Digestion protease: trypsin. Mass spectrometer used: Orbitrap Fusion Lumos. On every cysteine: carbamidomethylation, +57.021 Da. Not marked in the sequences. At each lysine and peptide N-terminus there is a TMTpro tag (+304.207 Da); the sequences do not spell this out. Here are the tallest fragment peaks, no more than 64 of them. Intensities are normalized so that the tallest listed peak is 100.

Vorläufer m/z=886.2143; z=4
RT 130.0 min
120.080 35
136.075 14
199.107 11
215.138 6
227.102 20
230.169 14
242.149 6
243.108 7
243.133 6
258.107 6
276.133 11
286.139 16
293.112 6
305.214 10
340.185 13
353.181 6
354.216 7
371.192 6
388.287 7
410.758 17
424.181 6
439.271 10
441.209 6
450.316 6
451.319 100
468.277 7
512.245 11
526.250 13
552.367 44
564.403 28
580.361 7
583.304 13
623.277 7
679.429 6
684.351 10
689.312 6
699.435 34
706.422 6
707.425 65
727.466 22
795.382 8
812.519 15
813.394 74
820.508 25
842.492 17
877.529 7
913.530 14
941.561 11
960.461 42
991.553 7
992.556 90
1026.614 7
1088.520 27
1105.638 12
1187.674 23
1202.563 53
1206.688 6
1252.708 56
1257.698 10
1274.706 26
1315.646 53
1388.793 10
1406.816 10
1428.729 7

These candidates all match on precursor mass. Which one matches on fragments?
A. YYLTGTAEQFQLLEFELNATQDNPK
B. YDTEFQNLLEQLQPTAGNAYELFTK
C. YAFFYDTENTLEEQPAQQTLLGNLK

Final answer: B, YDTEFQNLLEQLQPTAGNAYELFTK. The b and y ions that match come to 2 for A, 14 for B and 4 for C.

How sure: 99%
Fragment annotation: 451.319 [y1], 813.394 [b4], 1315.646 [b8], 1202.563 [b7], 552.367 [y2], 960.461 [b5], 120.080 [immonium F], 699.435 [y3], 1088.520 [b6], 812.519 [y4], 136.075 [immonium Y], 583.304 [b2], 199.107 [int. PT], 512.245 [int. PTAGNA], 276.133 [int. FQ], 941.561 [y5], 305.214 [cleaved tag], 684.351 [b3], 795.382 [b4-H2O], 243.108 [int. QN], 1428.729 [b9], 468.277 [b1], 441.209 [int. PTAGN], 258.107 [int. EQ], 242.149 [int. QL], 353.181 [int. LEQ-H2O], 293.112 [int. YE], 371.192 [int. LEQ], 243.133 [int. LE], 215.138 [int. LE-CO]
Further peaks fit a co-eluting peptide: TSTILGDITSIPELADYIK (3+, m/z 886.84): 564.403 [y2], 707.425 [b4], 727.466 [y3], 820.508 [b5], 842.492 [y4], 877.529 [b6], 913.530 [y5], 992.556 [b7], 1026.614 [y6], 1105.638 [b8], 1206.688 [b9], 1252.708 [y8]